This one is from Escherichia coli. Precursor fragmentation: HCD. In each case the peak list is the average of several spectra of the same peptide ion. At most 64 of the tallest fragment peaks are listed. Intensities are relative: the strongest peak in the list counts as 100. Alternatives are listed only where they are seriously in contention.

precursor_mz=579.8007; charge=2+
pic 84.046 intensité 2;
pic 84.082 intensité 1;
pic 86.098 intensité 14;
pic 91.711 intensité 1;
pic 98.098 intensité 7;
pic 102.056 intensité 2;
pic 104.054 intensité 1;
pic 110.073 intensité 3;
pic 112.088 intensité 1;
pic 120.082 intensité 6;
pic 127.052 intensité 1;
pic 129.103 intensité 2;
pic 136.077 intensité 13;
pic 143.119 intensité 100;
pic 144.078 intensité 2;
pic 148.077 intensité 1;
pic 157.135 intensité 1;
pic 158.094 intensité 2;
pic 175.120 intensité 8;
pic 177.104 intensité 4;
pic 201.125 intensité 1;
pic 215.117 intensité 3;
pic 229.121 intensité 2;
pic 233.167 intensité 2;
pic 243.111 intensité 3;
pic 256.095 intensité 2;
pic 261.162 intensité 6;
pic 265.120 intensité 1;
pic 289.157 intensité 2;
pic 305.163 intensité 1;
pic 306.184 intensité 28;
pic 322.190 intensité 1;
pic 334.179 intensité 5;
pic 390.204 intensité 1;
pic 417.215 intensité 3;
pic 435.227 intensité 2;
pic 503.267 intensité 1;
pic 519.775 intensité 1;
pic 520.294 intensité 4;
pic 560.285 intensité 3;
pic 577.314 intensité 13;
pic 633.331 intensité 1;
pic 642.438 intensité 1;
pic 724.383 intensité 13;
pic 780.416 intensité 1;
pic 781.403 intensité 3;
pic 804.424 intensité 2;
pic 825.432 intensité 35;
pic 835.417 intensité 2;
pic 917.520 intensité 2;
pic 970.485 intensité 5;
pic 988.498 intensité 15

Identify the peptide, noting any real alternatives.
(+57.02)-IYTFGPTFR [very strong, 99%]

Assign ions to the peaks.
{"86.098": "Imm-L/I", "112.088": "Imm-R-NH3", "120.082": "Imm-F", "136.077": "Imm-Y", "143.119": "a1", "158.094": "y1-NH3", "175.120": "y1", "265.120": "YT internal", "289.157": "y5++", "305.163": "y2-NH3", "306.184": "a2", "322.190": "y2", "334.179": "b2", "417.215": "b3-H2O", "435.227": "b3", "503.267": "y4-NH3", "520.294": "y4", "560.285": "y5-NH3", "577.314": "y5", "724.383": "y6", "825.432": "y7", "970.485": "y8-H2O", "988.498": "y8"}

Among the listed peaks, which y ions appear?
y1, y2, y4, y5, y6, y7 and y8.

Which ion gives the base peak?
Peak at m/z 143.119, assigned a1: the first residue (I), charge 1+, minus CO.

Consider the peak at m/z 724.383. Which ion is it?
That peak, m/z 724.383, is y6: the last 6 residues (FGPTFR), charge 1+.